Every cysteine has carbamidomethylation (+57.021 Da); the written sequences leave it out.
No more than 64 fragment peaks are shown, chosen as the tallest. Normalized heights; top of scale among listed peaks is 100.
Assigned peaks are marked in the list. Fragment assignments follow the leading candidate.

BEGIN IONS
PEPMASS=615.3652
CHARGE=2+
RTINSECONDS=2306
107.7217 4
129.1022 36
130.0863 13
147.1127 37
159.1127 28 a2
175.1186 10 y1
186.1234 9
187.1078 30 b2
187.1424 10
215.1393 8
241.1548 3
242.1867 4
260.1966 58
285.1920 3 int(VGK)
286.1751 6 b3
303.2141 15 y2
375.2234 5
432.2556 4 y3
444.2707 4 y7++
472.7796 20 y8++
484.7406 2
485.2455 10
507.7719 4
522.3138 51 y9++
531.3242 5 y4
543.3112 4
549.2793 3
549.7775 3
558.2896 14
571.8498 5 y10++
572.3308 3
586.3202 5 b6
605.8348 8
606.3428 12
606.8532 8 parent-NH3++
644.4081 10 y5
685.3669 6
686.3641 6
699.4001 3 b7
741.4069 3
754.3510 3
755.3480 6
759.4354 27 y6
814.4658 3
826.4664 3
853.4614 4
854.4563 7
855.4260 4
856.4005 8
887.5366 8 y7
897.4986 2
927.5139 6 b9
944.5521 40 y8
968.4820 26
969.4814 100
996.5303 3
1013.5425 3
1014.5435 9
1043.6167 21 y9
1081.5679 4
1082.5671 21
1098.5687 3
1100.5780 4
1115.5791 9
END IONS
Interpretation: SVVGKDLVEKR
Confidence: secure
PTMs: none | Monoisotopic mass: 1228.7139 Da | Precursor mass error: +1.6 ppm | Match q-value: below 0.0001 | Stretches of unproven order: none
Likely also present: ITAERNPADLK, 2+, precursor 614.34. Ions: y1 147.1127, b2 215.1393, y2 260.1966, y3 375.2234, y5 543.3112, b6 685.3669, b9 968.4820, y9 1013.5425, b10 1081.5679

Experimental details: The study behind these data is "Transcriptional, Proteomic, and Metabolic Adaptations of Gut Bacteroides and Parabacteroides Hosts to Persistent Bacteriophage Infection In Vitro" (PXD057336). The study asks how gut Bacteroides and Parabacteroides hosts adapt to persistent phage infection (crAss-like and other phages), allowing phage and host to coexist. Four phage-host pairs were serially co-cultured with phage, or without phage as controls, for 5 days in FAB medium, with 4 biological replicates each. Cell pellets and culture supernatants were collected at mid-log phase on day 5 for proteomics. Proteins were digested with trypsin. Setup: Orbitrap Exploris 480, HCD.